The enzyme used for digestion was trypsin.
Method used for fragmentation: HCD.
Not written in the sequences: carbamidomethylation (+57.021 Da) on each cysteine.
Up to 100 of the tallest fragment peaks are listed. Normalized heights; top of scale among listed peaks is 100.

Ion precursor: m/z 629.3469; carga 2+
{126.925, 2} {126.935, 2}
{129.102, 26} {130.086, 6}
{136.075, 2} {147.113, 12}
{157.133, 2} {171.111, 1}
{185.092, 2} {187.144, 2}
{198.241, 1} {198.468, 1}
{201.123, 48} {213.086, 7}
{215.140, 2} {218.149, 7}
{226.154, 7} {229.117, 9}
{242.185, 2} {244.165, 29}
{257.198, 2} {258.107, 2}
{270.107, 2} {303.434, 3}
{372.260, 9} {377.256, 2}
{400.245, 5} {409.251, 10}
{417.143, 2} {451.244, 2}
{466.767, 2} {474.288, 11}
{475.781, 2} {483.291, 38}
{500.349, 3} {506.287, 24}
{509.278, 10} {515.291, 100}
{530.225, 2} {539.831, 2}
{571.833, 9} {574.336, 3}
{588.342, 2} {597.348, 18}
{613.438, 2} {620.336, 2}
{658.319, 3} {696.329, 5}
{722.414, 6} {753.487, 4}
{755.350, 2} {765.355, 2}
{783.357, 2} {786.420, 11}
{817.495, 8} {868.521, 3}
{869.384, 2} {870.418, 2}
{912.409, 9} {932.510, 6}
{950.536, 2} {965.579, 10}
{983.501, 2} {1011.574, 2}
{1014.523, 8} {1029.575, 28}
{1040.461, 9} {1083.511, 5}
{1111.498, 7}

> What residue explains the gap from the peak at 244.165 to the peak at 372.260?
The two peaks differ by 128.095; this matches lysine (K), residue mass 128.095.

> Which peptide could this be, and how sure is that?
DLPDGM(ox)IKKPK (99%)

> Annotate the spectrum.
129.102 y1-H2O
130.086 y1-NH3
147.113 y1
185.092 internal-PD-CO
201.123 a2
213.086 internal-PD
226.154 y2-H2O
229.117 b2
242.185 internal-IK
244.165 y2
257.198 internal-KK
270.107 internal-PDG
372.260 y3
409.251 y7^2
417.143 internal-PDGM(ox)
466.767 y8^2
483.291 y9-CH4SO^2
506.287 y9-H2O^2
515.291 y9^2
530.225 internal-PDGM(ox)I
539.831 y10-CH4SO^2
571.833 y10^2
597.348 parent-CH4SO^2
613.438 y5
620.336 parent-H2O^2
658.319 internal-PDGM(ox)IK
817.495 y7
868.521 y8-CH4SO
965.579 y9-CH4SO
1014.523 b9
1029.575 y9

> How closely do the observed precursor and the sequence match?
The calculated m/z equals 629.3472; accordingly, the error equals -0.5 ppm.